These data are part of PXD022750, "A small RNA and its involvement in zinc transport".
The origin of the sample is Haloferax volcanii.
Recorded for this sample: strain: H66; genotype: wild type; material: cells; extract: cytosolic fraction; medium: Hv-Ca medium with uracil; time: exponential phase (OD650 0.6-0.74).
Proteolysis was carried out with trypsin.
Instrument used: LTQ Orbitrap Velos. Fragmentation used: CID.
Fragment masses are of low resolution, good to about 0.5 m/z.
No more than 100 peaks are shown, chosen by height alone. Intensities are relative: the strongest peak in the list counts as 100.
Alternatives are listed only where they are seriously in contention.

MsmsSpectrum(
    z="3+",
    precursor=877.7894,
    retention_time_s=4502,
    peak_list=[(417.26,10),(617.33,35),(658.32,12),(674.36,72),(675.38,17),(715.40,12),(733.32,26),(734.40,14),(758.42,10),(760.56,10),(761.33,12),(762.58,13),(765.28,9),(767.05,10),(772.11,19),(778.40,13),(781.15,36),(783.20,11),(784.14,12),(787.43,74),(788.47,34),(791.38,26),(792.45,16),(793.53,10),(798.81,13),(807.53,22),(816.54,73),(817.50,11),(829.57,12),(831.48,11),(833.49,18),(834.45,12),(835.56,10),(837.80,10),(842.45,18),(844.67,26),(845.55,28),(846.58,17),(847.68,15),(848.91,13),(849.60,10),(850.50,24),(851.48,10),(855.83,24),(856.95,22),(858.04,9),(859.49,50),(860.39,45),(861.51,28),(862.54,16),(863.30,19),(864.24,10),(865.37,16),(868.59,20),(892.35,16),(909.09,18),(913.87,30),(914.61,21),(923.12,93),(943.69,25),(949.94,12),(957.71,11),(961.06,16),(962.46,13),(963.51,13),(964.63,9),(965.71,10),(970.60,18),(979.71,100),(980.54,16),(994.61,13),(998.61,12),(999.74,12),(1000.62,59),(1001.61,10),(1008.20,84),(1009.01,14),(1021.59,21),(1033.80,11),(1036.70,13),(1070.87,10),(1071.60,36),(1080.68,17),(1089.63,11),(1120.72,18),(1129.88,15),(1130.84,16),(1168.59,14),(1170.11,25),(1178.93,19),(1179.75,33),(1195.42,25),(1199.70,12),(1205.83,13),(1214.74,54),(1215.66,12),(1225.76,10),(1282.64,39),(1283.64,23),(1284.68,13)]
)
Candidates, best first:
  SFDINRPGTTWDGLAGGVIGGSVVAGK (very likely)
Mods: none; Molecular formula: C116H183N33O37; Monoisotopic mass: 2630.3453 Da; Error: +0.4 ppm; Cleavages seen: 8 of 26; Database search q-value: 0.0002; Source protein: Translation initiation factor 2 subunit gamma (eif2g, A0A6C0UWI7); Taxon: Haloferax volcanii; Measured neutral mass: 2630.346 Da; Order not fixed by the main ion series: S1-R6, P7-L14, G16-V18, S22-A25, G26-K27
Assigned peaks: {"979.71": "b19(2+)", "923.12": "b18(2+)", "1008.20": "b20(2+)", "787.43": "y9", "816.54": "b15(2+)", "674.36": "y8", "1000.62": "y12", "1214.74": "b25(2+)", "781.15": "b14(2+)", "1071.60": "y13", "617.33": "y7", "788.47": "y9+i", "733.32": "b6", "772.11": "y17(2+) or b14-18(2+)", "675.38": "y8+i", "734.40": "b6+i", "1036.70": "b21(2+)", "949.94": "y21(2+)", "1001.61": "y12+i"}